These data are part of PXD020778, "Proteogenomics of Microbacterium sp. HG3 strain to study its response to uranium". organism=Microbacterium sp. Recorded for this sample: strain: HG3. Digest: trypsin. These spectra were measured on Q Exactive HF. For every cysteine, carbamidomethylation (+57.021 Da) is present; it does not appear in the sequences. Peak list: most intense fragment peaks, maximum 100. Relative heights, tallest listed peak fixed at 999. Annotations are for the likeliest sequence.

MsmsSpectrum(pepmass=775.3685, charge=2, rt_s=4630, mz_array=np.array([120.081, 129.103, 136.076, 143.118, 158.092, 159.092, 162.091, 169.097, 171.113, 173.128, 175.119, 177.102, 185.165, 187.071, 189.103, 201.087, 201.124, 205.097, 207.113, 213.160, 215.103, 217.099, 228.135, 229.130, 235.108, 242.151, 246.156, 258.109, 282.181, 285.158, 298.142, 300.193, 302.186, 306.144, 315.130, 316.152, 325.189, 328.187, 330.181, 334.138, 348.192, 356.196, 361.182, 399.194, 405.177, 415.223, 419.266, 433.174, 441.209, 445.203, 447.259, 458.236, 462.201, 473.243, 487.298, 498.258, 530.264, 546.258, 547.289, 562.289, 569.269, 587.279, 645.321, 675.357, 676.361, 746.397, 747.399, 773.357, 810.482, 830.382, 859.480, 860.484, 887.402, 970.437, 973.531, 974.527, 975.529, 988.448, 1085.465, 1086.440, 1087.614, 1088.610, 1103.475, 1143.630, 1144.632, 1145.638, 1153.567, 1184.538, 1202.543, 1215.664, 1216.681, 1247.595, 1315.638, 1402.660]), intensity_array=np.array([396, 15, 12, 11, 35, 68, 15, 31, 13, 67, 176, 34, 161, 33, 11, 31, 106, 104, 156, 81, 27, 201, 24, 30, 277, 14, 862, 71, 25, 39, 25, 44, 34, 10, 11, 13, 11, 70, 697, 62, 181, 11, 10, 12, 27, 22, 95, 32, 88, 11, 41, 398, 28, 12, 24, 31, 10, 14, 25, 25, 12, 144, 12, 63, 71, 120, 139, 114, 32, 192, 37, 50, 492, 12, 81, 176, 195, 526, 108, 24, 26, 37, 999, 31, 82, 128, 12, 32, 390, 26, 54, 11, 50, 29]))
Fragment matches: [(120.081, "immonium F"), (158.092, "y(1)-NH3"), (159.092, "immonium W"), (173.128, "int SL-CO"), (175.119, "y(1)"), (185.165, "int LV-CO"), (187.071, "int DA"), (201.124, "int SL"), (207.113, "a(2)"), (213.160, "int LV"), (215.103, "int VD"), (217.099, "b(2)-H2O"), (229.130, "y(2)-NH3"), (235.108, "b(2)"), (246.156, "y(2)"), (282.181, "int SLV-H2O"), (298.142, "int VDT-H2O"), (300.193, "int SLV"), (316.152, "int VDT"), (328.187, "int LVD"), (330.181, "b(3)-H2O"), (348.192, "b(3)"), (361.182, "y(3)"), (419.266, "a(4)"), (441.209, "y(4)-NH3"), (447.259, "b(4)"), (458.236, "y(4)"), (562.289, "b(5)"), (569.269, "y(5)-H2O"), (587.279, "y(5)"), (645.321, "b(6)-H2O"), (773.357, "y(6)"), (830.382, "y(7)"), (887.402, "y(8)"), (970.437, "y(9)-H2O"), (988.448, "y(9)"), (1085.465, "y(10)-H2O"), (1086.440, "y(10)-NH3"), (1103.475, "y(10)"), (1184.538, "y(11)-H2O"), (1202.543, "y(11)"), (1315.638, "y(12)"), (1402.660, "y(13)")]
Peptide call: FSLVDTGGWEPDAR
Probability correct: 99%
Also possible: none
Modifications: none; Chemical formula: C69H100N18O23; Calculated mass: 1548.7209 Da; Mass error: +1.0 ppm; Share of listed intensity explained: 78%; Backbone bonds with an ion: 13 of 13; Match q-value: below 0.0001; Source protein: GTPase Der (der, A0A4Y4BCM1); Measured neutral mass: 1548.722 Da
Probable second peptide in the scan: FGEAGINIAGMQIAR (2+), giving b(2) 205.097, b(3) 334.138, b(4) 405.177, b(5) 462.201, y(4) 487.298, y(6) 675.357, y(7) 746.397, y(8) 859.480, y(9) 973.531, y(11) 1143.630